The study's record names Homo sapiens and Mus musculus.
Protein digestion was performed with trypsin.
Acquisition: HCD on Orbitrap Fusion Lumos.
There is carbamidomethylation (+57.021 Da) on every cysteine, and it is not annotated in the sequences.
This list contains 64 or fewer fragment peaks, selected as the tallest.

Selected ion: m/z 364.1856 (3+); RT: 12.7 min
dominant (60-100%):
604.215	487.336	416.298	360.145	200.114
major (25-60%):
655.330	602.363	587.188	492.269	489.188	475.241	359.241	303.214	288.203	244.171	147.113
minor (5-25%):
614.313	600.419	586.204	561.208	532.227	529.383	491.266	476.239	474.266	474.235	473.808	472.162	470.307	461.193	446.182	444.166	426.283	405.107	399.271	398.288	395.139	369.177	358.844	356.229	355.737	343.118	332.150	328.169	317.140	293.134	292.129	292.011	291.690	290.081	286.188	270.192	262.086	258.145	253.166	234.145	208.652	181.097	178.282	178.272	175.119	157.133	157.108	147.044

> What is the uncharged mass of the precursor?
The neutral mass is 1089.535 Da, from (m/z − 1.00728) × 3.

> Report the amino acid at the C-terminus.
Lysine, K.

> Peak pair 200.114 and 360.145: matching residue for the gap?
Taking the difference yields 160.031, in agreement with cysteine (C) with carbamidomethylation, residue mass 160.031.

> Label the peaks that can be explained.
y1 +K (147.113), y2 +R (303.214), y3 +L (416.298), y3(2+) (208.652), y4 +A (487.336), y4(2+) (244.171), y5 +D (602.363), b1 +[Carbamyl]-R (200.114), b2 +C (360.145), b3 +E (489.188), b4 +D (604.215), y2-17 (286.188), y3-18 (398.288), y3-17 (399.271), y4-17 (470.307), b2-17 (343.118), b3-17 (472.162), b4-18 (586.204), b4-17 (587.188), a2 (332.150), a3 (461.193), int. CE-28 (262.086), int. LR (270.192), int. CE (290.081), int. CED (405.107)

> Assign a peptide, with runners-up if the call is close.
* [Carbamyl]-RCEDALRK - 90%